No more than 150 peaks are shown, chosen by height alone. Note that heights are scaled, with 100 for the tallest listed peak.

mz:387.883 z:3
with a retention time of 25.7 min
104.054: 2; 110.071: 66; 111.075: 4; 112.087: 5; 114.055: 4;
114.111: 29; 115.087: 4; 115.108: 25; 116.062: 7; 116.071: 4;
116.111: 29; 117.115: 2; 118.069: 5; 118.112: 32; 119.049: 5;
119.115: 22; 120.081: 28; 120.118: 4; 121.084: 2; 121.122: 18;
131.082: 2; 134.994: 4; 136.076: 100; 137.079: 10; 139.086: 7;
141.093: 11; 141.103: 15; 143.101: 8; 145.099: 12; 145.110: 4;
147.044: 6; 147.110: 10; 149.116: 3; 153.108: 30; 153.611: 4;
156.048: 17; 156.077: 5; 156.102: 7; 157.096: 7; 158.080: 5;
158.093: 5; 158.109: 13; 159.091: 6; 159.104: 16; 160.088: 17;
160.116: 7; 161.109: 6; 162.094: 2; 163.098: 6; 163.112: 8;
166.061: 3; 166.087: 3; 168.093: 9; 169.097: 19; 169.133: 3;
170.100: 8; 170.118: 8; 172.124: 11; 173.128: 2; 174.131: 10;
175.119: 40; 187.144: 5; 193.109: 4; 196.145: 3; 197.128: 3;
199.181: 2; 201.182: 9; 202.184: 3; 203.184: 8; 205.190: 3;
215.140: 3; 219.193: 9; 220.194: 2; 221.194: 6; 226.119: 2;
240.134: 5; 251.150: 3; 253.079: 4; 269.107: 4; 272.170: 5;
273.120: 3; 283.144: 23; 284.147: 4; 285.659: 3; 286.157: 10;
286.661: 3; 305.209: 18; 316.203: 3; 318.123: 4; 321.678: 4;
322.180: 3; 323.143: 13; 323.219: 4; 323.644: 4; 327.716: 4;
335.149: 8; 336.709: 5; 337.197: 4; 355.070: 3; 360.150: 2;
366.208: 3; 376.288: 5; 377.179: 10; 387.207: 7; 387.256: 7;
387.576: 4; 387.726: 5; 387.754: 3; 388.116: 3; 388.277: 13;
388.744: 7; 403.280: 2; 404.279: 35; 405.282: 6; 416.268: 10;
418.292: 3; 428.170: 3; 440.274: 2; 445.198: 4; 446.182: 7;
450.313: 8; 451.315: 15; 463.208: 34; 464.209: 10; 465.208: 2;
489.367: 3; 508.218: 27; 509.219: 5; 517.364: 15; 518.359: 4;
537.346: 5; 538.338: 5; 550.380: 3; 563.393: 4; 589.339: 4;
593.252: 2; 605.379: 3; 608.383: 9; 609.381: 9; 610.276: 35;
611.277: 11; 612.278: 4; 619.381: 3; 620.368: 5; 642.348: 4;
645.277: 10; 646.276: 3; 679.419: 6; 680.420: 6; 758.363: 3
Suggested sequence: (+304.21)-VLHMSDR
P(correct): 0.95
Other contenders: none
Calculated monoisotopic mass: 1160.6279 Da; Matched intensity: 31%; Bonds covered: 5 of 6; From protein: Putative guanine deaminase-like (C7M84_004722, A0A3R7PTK1); Order not shown by the fragments: S5-D6
Peak assignments: Imm-M at 104.054, Imm-H at 110.071, Imm-H isotope at 111.075, Imm-R-NH3 at 112.087, reporter ion at 114.111, reporter ion at 115.108, reporter ion at 116.111, reporter ion at 117.115, reporter ion at 118.112, reporter ion at 119.115, reporter ion at 120.118, reporter ion at 121.122, y1-NH3 at 158.093, y1 at 175.119, y2-NH3 at 273.120, y5++ at 323.143, y5++ isotope at 323.644, b3++ at 327.716, y3-NH3 at 360.150, a1 at 376.288, y3 at 377.179, b1 at 404.279, b1 isotope at 405.282, a2 at 489.367, y4 at 508.218, y4 isotope at 509.219, b2 at 517.364, y5 at 645.277, y5 isotope at 646.276, y6 at 758.363

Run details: Derived from Penaeus vannamei. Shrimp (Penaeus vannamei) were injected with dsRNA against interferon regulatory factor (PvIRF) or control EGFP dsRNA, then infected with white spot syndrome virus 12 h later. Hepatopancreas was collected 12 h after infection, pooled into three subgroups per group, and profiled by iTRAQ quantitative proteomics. Sample details: material: hepatopancreas; treatment: white spot syndrome virus infection; time: 12 h post infection. The protease here was trypsin. These spectra were measured on Q Exactive HF.